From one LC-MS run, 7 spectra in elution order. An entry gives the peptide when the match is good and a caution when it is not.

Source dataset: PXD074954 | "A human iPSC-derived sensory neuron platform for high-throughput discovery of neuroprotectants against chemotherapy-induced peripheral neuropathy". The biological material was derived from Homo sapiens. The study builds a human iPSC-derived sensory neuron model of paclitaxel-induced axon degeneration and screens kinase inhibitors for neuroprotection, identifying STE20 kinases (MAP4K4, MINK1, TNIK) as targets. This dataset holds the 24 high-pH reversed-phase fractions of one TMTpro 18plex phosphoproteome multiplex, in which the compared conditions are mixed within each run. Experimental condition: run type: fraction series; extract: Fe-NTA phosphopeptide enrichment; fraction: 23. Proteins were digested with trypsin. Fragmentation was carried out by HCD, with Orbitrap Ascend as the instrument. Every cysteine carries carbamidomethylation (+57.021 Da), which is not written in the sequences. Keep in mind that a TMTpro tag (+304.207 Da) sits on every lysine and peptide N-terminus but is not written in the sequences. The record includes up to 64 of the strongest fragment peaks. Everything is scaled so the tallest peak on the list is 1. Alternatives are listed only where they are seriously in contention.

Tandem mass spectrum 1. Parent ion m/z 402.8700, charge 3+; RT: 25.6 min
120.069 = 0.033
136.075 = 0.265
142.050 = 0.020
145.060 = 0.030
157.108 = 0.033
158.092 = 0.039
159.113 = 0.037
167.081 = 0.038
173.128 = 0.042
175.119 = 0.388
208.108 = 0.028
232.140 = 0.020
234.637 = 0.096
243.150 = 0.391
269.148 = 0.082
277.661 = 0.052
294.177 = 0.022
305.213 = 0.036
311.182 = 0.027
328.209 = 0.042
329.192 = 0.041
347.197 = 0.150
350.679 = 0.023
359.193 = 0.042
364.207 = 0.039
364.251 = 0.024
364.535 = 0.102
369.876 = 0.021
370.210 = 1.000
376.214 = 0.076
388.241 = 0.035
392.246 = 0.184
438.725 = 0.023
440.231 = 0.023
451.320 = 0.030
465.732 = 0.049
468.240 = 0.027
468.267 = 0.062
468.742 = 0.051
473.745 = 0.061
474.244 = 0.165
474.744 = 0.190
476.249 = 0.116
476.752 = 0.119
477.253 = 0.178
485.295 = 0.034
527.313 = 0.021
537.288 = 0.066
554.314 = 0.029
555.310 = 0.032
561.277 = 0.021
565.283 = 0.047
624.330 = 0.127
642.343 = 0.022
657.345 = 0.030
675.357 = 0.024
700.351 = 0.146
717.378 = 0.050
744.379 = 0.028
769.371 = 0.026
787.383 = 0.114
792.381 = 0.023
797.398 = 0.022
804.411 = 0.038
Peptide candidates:
  SYS(ph)PGRR (confidence 99%)
Theoretical neutral mass: 1205.5879 Da
Share of listed intensity explained: 54%
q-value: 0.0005
Source protein: Calcium homeostasis endoplasmic reticulum protein (CHERP, Q8IWX8)
Taxon: Homo sapiens
Observed mass: 1205.588 Da
Matched peaks:
- 136.075: Y immonium
- 157.108: y(1)-H2O
- 158.092: y(1)-NH3
- 175.119: y(1)
- 234.637: y(4)-NH3++
- 243.150: y(4)++
- 277.661: y(5)-H3PO4++
- 305.213: cleaved tag
- 311.182: int(PGR)
- 359.193: y(6)-H3PO4++
- 364.251: a(1)
- 370.210: p-H3PO4+++
- 388.241: y(3)
- 392.246: b(1)
- 468.267: y(4)-NH3
- 485.295: y(4)
- 527.313: a(2)
- 554.314: y(5)-H3PO4
- 555.310: b(2)
- 624.330: b(3)-H3PO4
- 717.378: y(6)-H3PO4

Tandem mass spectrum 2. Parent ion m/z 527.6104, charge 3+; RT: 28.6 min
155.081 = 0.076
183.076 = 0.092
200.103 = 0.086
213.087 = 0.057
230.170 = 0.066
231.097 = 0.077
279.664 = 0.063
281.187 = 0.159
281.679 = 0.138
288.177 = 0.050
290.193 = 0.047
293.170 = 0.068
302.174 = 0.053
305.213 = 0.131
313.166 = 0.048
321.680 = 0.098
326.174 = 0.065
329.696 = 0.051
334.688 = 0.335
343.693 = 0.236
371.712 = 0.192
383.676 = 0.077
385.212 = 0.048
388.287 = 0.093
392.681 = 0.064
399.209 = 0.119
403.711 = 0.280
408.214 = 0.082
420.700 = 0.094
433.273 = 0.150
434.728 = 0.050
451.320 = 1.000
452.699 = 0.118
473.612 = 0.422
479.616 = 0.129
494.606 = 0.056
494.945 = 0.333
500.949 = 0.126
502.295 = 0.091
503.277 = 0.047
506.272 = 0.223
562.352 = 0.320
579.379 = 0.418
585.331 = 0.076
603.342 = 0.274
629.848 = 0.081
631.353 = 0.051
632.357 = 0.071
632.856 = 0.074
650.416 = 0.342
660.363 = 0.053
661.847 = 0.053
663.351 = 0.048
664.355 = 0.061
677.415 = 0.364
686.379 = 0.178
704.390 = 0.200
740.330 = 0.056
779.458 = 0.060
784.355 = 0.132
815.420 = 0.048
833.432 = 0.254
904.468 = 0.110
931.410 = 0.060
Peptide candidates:
  QS(ph)TTEAQK (confidence 70%)
  QST(ph)TEAQK (confidence 25%)
Source protein: Nuclear mitotic apparatus protein 1 (NUMA1, Q14980)
Taxon: Homo sapiens
Observed mass: 1579.809 Da
Matched peaks under the best match:
- 200.103: int(AQ)
- 213.087: int(TE-H2O)
- 231.097: int(TE)
- 281.679: y(2)-NH3++
- 290.193: y(2)++
- 305.213: cleaved tag
- 433.273: b(1)
- 451.320: y(1)
- 502.295: b(2)-H3PO4
- 562.352: y(2)-NH3
- 579.379: y(2)
- 603.342: b(3)-H3PO4
- 650.416: y(3)
- 704.390: b(4)-H3PO4
- 779.458: y(4)
- 784.355: b(4)-H2O
- 833.432: b(5)-H3PO4
- 904.468: b(6)-H3PO4
- 931.410: b(5)

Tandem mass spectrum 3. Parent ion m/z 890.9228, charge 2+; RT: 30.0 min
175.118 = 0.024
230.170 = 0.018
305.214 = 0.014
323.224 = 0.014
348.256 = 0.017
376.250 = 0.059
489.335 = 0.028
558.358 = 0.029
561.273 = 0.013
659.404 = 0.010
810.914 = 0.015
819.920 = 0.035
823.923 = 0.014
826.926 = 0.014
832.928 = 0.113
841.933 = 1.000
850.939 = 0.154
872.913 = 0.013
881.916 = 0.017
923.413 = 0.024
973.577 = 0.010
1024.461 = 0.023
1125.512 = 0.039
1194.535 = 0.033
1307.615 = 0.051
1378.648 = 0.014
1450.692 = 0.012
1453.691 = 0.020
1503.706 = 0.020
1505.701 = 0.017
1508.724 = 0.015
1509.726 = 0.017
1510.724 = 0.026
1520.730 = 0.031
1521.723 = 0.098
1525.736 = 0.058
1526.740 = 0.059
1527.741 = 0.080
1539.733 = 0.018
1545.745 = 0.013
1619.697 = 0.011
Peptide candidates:
  ALS(ph)TTSSSTTNGNR (confidence 98%)
Theoretical neutral mass: 1779.8325 Da
Share of listed intensity explained: 60%
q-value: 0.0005
Source protein: Cerebral cavernous malformations 2 protein (CCM2, Q9BSQ5)
Taxon: Homo sapiens
Observed mass: 1779.831 Da
Matched peaks:
- 175.118: y(1)
- 305.214: cleaved tag
- 348.256: a(1)
- 376.250: b(1)
- 489.335: b(2)
- 558.358: b(3)-H3PO4
- 561.273: y(5)
- 659.404: b(4)-H3PO4
- 841.933: p-H3PO4++
- 881.916: p-H2O++
- 923.413: y(9)
- 1024.461: y(10)
- 1125.512: y(11)
- 1194.535: y(12)-H3PO4
- 1307.615: y(13)-H3PO4

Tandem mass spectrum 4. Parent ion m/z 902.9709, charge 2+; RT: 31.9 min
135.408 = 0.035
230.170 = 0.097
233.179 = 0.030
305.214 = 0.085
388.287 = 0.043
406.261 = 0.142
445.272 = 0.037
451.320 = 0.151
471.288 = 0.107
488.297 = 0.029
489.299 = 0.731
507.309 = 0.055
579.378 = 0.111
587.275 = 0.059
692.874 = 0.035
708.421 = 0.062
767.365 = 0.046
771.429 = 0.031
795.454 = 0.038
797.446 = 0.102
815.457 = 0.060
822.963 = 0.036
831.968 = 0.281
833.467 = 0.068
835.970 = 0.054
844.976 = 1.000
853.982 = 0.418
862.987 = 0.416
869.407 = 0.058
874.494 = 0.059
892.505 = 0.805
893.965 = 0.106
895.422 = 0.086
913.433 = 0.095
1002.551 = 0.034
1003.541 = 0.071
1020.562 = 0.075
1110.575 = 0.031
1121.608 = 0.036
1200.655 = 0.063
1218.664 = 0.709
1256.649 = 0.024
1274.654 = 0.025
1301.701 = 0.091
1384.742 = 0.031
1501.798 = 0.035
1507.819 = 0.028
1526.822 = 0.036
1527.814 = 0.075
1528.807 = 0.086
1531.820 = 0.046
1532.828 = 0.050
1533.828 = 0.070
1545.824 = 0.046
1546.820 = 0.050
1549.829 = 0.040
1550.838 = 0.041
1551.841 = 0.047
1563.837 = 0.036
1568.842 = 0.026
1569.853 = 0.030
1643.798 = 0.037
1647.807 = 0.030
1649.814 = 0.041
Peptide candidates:
  TT(ph)PTQPSEQK (confidence 99%)
Theoretical neutral mass: 1803.9265 Da
Share of listed intensity explained: 55%
Source protein: SR-related and CTD-associated factor 4 (SCAF4, O95104)
Taxon: Homo sapiens
Observed mass: 1803.927 Da
Matched peaks:
- 305.214: cleaved tag
- 406.261: b(1)
- 451.320: y(1)
- 489.299: b(2)-H3PO4
- 579.378: y(2)
- 587.275: b(2)
- 708.421: y(3)
- 767.365: b(4)-H2O
- 795.454: y(4)
- 815.457: b(5)-H3PO4
- 853.982: p-H3PO4++
- 874.494: y(5)-H2O
- 892.505: y(5)
- 893.965: p-H2O++
- 895.422: b(5)-H2O
- 913.433: b(5)
- 1002.551: y(6)-H2O
- 1003.541: y(6)-NH3
- 1020.562: y(6)
- 1121.608: y(7)
- 1200.655: y(8)-H2O
- 1218.664: y(8)
- 1256.649: b(9)-H3PO4
- 1301.701: y(9)-H3PO4

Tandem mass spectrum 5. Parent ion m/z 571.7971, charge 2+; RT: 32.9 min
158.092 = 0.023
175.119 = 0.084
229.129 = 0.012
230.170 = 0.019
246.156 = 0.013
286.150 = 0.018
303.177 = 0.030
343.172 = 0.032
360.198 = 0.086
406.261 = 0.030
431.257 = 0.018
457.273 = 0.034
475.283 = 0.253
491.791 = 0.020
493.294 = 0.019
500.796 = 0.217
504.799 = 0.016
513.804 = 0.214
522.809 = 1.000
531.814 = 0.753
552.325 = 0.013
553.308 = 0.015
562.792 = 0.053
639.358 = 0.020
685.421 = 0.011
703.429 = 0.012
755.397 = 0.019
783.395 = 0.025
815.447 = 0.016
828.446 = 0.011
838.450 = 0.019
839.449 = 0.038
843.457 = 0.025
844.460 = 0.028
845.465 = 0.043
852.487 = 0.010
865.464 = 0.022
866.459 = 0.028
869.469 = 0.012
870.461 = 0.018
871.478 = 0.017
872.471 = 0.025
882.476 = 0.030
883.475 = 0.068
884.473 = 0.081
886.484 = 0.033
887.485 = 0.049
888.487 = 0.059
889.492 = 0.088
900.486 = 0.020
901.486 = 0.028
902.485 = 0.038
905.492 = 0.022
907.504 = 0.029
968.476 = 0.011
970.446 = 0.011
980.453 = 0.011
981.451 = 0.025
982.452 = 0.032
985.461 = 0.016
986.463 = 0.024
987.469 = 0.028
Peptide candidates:
  TS(ph)PLGGAR (confidence 99%)
Theoretical neutral mass: 1141.5817 Da
Share of listed intensity explained: 43%
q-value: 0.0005
Source protein: Proline-rich basic protein 1 (PROB1, E7EW31)
Taxon: Homo sapiens
Observed mass: 1141.580 Da
Matched peaks:
- 158.092: y(1)-NH3
- 175.119: y(1)
- 229.129: y(2)-NH3
- 246.156: y(2)
- 286.150: y(3)-NH3
- 303.177: y(3)
- 343.172: y(4)-NH3
- 360.198: y(4)
- 406.261: b(1)
- 475.283: b(2)-H3PO4
- 522.809: p-H3PO4++
- 553.308: y(6)-NH3
- 562.792: p-H2O++
- 639.358: y(7)-H3PO4
- 685.421: b(4)-H3PO4
- 755.397: a(4)
- 783.395: b(4)
- 968.476: b(7)

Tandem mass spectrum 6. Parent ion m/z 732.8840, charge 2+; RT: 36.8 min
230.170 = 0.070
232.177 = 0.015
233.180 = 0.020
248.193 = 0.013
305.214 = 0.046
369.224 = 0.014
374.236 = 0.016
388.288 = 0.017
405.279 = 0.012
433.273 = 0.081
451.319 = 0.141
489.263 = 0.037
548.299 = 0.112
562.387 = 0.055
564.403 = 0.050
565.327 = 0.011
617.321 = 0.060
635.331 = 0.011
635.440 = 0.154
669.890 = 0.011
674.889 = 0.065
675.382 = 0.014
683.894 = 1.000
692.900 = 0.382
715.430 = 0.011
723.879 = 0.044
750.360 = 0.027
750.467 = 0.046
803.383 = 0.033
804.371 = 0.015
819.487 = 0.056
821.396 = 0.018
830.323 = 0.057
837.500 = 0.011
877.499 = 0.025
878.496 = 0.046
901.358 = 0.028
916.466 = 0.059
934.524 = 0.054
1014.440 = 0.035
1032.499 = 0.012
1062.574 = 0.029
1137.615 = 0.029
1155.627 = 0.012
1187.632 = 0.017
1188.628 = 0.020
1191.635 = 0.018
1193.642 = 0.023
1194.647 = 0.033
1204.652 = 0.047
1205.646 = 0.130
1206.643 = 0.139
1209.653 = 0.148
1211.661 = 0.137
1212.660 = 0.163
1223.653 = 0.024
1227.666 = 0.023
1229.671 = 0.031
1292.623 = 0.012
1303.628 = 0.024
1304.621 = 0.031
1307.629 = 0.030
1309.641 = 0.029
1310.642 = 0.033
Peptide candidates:
  QDS(ph)DALK (confidence 99%)
Theoretical neutral mass: 1463.7518 Da
Share of listed intensity explained: 50%
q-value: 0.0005
Source protein: A-kinase anchor protein 6 (AKAP6, Q13023)
Taxon: Homo sapiens
Observed mass: 1463.753 Da
Matched peaks:
- 305.214: cleaved tag
- 405.279: a(1)
- 433.273: b(1)
- 451.319: y(1)
- 548.299: b(2)
- 564.403: y(2)
- 617.321: b(3)-H3PO4
- 635.440: y(3)
- 683.894: p-H3PO4++
- 723.879: p-H2O++
- 750.467: y(4)
- 803.383: b(5)-H3PO4
- 819.487: y(5)-H3PO4
- 830.323: b(4)
- 901.358: b(5)
- 916.466: b(6)-H3PO4
- 934.524: y(6)-H3PO4
- 1014.440: b(6)
- 1032.499: y(6)

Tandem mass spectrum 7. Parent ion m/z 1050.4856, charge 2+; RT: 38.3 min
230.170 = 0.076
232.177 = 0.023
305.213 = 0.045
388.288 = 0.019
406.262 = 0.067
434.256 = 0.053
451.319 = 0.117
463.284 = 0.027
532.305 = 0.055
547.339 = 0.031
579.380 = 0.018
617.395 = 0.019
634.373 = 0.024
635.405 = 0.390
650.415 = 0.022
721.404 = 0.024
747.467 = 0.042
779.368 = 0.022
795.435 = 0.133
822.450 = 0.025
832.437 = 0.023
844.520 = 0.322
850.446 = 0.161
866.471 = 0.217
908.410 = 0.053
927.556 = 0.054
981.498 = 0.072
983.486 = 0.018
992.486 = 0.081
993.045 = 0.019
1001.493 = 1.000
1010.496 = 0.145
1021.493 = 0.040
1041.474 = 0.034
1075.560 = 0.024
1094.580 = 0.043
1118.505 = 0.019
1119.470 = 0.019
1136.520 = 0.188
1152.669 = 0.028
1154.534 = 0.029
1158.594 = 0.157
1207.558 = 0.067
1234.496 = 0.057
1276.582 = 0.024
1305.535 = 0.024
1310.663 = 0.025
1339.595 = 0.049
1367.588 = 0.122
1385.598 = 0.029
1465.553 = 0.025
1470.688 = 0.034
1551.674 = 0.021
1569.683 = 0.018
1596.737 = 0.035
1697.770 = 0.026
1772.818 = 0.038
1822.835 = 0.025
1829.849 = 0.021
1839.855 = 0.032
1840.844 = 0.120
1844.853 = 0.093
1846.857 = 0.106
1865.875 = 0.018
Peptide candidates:
  TGS(ph)CSELDACPSK (confidence 99%)
Theoretical neutral mass: 2098.9562 Da
Share of listed intensity explained: 59%
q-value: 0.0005
Source protein: Kinesin-like protein KIF13A (KIF13A, Q9H1H9)
Taxon: Homo sapiens
Observed mass: 2098.957 Da
Matched peaks:
- 305.213: cleaved tag
- 406.262: b(1)
- 451.319: y(1)
- 463.284: b(2)
- 532.305: b(3)-H3PO4
- 617.395: y(3)-H2O
- 635.405: y(3)
- 779.368: b(5)-H3PO4
- 795.435: y(4)
- 866.471: y(5)
- 908.410: b(6)-H3PO4
- 981.498: y(6)
- 1001.493: p-H3PO4++
- 1021.493: b(7)-H3PO4
- 1041.474: p-H2O++
- 1094.580: y(7)
- 1119.470: b(7)
- 1136.520: b(8)-H3PO4
- 1207.558: b(9)-H3PO4
- 1234.496: b(8)
- 1305.535: b(9)
- 1310.663: y(9)
- 1367.588: b(10)-H3PO4
- 1465.553: b(10)
- 1470.688: y(10)
- 1551.674: b(12)-H3PO4
- 1596.737: y(12)-H3PO4